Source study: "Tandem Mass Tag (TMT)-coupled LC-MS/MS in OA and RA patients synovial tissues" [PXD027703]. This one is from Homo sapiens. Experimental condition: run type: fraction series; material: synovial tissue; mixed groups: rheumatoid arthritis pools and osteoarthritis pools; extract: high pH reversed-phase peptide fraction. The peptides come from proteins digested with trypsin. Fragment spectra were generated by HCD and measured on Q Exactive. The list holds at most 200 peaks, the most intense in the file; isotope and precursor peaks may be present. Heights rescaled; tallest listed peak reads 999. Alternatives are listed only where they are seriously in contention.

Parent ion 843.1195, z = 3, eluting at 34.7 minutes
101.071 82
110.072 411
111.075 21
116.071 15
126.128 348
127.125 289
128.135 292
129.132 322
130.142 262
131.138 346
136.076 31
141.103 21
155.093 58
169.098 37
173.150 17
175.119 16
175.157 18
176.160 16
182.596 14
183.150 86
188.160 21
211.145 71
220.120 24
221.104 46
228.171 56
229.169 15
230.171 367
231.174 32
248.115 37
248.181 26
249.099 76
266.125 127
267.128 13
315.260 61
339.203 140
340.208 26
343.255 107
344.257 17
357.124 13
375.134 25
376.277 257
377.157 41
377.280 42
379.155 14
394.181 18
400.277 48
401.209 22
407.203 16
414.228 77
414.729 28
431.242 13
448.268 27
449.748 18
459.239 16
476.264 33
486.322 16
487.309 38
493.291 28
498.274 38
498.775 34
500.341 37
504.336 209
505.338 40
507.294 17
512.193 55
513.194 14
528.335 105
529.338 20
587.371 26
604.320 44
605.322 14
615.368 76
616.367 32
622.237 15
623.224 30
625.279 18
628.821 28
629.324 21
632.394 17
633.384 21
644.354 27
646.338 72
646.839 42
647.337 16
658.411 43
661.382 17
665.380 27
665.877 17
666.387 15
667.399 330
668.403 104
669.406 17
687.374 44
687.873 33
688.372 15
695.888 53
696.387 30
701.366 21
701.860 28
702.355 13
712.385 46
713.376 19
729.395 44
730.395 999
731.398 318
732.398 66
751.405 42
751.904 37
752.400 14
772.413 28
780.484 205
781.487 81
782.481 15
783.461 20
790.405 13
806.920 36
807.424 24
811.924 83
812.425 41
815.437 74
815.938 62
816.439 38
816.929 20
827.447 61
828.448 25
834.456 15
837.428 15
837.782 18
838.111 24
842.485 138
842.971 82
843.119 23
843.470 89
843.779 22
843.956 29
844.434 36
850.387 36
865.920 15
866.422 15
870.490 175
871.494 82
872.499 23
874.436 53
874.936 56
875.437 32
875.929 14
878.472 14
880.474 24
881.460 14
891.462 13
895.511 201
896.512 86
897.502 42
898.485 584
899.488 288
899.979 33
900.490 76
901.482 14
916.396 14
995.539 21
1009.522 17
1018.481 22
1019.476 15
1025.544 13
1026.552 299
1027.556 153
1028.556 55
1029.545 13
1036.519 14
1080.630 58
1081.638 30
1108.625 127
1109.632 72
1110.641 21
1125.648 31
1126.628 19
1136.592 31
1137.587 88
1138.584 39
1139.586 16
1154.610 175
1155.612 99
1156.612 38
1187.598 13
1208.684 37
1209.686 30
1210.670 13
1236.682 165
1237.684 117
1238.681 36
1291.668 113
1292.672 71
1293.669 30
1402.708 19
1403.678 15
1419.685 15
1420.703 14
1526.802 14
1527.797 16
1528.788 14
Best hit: (tmt)-LGQSDPAPLQHQMDIYQK(tmt)
Conf.: near certain
Alternatives: none close
Mods: a TMT 6/10/11-plex tag on the N-terminus and a TMT 6/10/11-plex tag on K18; Molecular formula: C106[13C]8H181N27[15N]2O33S; Theoretical neutral mass: 2526.3306 Da; Intensity explained: 83%; Cleavages seen: 17 of 17; From protein: Transketolase (TKT, P29401); Order taken from the database: none
Ion assignments: b5 (730.40), b7 (898.49), immonium H (110.07), cleaved tag (230.17), reporter ion (126.13), reporter ion (131.14), y3 (667.40), reporter ion (129.13), b5 isotope (731.40), y6 (1026.55), reporter ion (128.14), reporter ion (127.13), b7 isotope (899.49), reporter ion (130.14), y1 (376.28), y2 (504.34), y4 (780.48), y5 (895.51), a7 (870.49), y7 (1154.61), b10 (1236.68), y6 isotope (1027.56), int. PLQ (339.20), b9 (1108.63), int. QH (266.13), b10 isotope (1237.68), y8 (1291.67), b1 (343.26), b3 (528.34), y3 isotope (668.40), y7 isotope (1155.61), y7-NH3 (1137.59), int. PL-CO (183.15), y5 isotope (896.51), immonium Q (101.07), a7 isotope (871.49), y4 isotope (781.49), b4 (615.37), b7 2nd isotope (900.49), y11++ (815.44), y8++ (646.34), b9 isotope (1109.63), y8 isotope (1292.67), int. PL (211.15), b5 2nd isotope (732.40), y11++ isotope (815.94), b6 (827.45), a1 (315.26), a9 (1080.63), b14++ isotope (874.94), int. HQMD (512.19), y6 2nd isotope (1028.56), b14++ (874.44), b2 (400.28), b5-H2O (712.39), int. PLQHQ (604.32), b11++ (687.37), y1 isotope (377.28), b12++ (751.41), y8++ isotope (646.84), y2 isotope (505.34), y7-NH3 isotope (1138.58), y7 2nd isotope (1156.61), y11++ 2nd isotope (816.44), y2-NH3 (487.31), a10 (1208.68), a3 (500.34), b12++ isotope (751.90), int. PA (169.10), b10 2nd isotope (1238.68), y11-NH3++ (806.92), int. PLQH (476.26), b11++ isotope (687.87), b14++ 2nd isotope (875.44), b4 isotope (616.37), cleaved tag isotope (231.17), immonium Y (136.08), y7-H2O (1136.59), a9 isotope (1081.64), y8 2nd isotope (1293.67), a10 isotope (1209.69), y9-NH3++ (701.86), int. PAPLQH (644.35), a4 (587.37), int. PLQ isotope (340.21), b6 isotope (828.45), int. QMD (375.13), y11-NH3++ isotope (807.42), b7-H2O (880.47), precursor+++ (843.12), a7 2nd isotope (872.50), y9-H2O++ (701.37), b8 (995.54), b9 2nd isotope (1110.64), int. PA-CO (141.10), immonium H isotope (111.08), b3 isotope (529.34), b13++ (816.93), b5-NH3 (713.38), y9-NH3 (1402.71), int. QHQ (394.18), int. PAPLQ (507.29), y3 2nd isotope (669.41), y6-NH3 (1009.52), b1 isotope (344.26), y7-NH3 2nd isotope (1139.59), y2-H2O (486.32), y8++ 2nd isotope (647.34), b14-NH3++ isotope (866.42), b11++ 2nd isotope (688.37), b14-NH3++ (865.92), b7-NH3 (881.46), int. PLQHQ isotope (605.32), b12++ 2nd isotope (752.40), int. HQMD isotope (513.19), int. QH isotope (267.13)